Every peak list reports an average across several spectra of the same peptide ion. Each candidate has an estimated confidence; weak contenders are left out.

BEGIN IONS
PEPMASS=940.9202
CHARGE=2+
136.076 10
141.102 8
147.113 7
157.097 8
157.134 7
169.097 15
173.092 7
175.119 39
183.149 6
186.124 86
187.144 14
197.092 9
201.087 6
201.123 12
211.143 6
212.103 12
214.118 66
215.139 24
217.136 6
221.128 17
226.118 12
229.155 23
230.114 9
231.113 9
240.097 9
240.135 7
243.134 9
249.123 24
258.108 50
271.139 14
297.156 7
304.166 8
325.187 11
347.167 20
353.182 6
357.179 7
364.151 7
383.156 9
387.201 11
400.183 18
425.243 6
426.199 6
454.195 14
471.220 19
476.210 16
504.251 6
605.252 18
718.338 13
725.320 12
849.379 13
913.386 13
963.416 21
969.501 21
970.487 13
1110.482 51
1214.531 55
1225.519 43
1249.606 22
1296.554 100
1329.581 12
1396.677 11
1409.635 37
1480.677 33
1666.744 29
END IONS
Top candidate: N(deam)VGEAIADFNMIEEGDR
Probability: 0.99
PTMs: deamidation on N1; Calculated mass: 1879.8258 Da; Intensity explained: 44%; Organism: Escherichia coli; Order taken from the database: N1-V2, G3-E4, G15-D16
Labelled peaks: 175.119 y1 | 347.167 y3 | 476.210 y4 | 605.252 y5 | 718.338 y6 | 849.379 y7 | 963.416 y8 | 1110.482 y9 | 1225.519 y10 | 1296.554 y11 | 1409.635 y12 | 1480.677 y13 | 1666.744 y15 | 197.092 b2-H2O | 383.156 b4-H2O | 454.195 b5-H2O | 240.097 internal GEA-H2O | 258.108 internal GEA | 357.179 internal VGEA

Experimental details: Sample: Escherichia coli. Which fragmentation method? HCD.